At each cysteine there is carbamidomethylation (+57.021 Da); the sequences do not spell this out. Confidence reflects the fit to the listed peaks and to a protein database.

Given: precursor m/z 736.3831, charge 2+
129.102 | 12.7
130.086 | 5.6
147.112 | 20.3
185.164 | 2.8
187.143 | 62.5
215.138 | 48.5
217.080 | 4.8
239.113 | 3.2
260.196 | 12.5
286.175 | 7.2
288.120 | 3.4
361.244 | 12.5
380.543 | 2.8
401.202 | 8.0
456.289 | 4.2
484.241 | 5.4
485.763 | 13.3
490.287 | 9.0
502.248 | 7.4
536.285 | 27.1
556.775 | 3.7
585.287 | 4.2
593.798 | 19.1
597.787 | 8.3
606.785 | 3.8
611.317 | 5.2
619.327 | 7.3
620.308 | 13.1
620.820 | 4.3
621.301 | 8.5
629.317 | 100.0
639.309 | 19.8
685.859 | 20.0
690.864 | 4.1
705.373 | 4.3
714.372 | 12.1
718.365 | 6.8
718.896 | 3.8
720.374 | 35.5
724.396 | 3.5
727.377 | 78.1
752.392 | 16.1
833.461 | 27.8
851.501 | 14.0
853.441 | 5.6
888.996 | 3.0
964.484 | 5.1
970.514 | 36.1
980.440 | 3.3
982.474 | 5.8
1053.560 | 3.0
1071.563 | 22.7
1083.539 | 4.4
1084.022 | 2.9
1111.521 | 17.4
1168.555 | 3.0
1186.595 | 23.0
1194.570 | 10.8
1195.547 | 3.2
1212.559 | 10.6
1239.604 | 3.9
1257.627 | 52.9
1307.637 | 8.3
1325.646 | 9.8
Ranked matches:
1. TLADTHLTEETLK | 0.99
Formula: C63H106N16O24
Share of listed intensity explained: 90%
Cleavages seen: 12 of 12
Precursor neutral mass: 1470.752 Da
Order not shown by the fragments: none
Annotation: y_1-H2O at 129.10; y_1-NH3 at 130.09; y_1 at 147.11; a_2 at 187.14; b_2 at 215.14; internal DT at 217.08; internal TH at 239.11; y_2 at 260.20; b_3 at 286.18; internal ADT at 288.12; y_3 at 361.24; b_4 at 401.20; b_5-H2O at 484.24; y_8++ at 485.76; y_4 at 490.29; b_5 at 502.25; y_9++ at 536.29; y_10-NH3++ at 585.29; y_10++ at 593.80; b_11-H2O++ at 597.79; b_11++ at 606.79; a_6 at 611.32; y_5 at 619.33; y_11-H2O++ at 620.31; b_6-H2O at 621.30; y_11++ at 629.32; b_6 at 639.31; y_12++ at 685.86; y_6 at 720.37; a_7 at 724.40; prec-H2O++ at 727.38; b_7 at 752.39; y_7 at 833.46; b_8 at 853.44; y_8 at 970.51; b_9 at 982.47; y_9-H2O at 1053.56; y_9 at 1071.56; b_10 at 1111.52; y_10 at 1186.60; b_11-H2O at 1194.57; b_11 at 1212.56; y_11 at 1257.63; b_12-H2O at 1307.64; b_12 at 1325.65

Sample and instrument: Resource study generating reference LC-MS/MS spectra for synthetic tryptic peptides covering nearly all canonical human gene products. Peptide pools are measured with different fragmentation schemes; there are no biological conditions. Sample details: run type: standard. The peptide ions were fragmented by HCD. The sample consists of synthetic peptides.